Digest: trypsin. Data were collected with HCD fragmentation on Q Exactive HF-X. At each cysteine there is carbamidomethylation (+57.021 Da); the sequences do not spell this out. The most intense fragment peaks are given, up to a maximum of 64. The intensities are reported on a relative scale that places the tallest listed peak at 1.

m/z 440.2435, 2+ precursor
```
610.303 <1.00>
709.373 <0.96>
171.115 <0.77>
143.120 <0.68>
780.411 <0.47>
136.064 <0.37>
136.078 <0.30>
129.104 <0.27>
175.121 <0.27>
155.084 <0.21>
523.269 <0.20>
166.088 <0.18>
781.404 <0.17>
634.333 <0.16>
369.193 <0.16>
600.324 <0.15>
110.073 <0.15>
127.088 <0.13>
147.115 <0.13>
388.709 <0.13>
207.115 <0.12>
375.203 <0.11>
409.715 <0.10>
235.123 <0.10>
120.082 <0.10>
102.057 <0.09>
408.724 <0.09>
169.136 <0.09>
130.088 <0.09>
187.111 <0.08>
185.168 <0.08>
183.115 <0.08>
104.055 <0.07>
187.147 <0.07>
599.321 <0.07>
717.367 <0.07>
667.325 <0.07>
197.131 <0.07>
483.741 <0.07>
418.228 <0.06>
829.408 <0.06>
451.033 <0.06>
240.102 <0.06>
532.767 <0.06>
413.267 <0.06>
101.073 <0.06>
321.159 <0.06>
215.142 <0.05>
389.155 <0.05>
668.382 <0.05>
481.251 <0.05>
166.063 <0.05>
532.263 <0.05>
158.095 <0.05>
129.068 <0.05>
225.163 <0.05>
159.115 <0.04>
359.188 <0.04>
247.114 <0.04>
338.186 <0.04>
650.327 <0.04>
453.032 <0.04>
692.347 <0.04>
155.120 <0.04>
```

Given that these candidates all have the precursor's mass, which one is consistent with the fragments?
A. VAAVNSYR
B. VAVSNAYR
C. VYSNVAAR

B
b and y ions matched: 5 for A, 7 for B and 2 for C.

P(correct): 0.99
Assigned peaks: {"136.078": "Imm-Y", "143.120": "a2", "158.095": "y1-NH3", "159.115": "int. VS-CO", "171.115": "b2", "175.121": "y1", "187.111": "int. VS", "321.159": "y2-NH3", "338.186": "y2", "523.269": "y4", "610.303": "y5", "692.347": "y6-NH3", "709.373": "y6", "780.411": "y7"}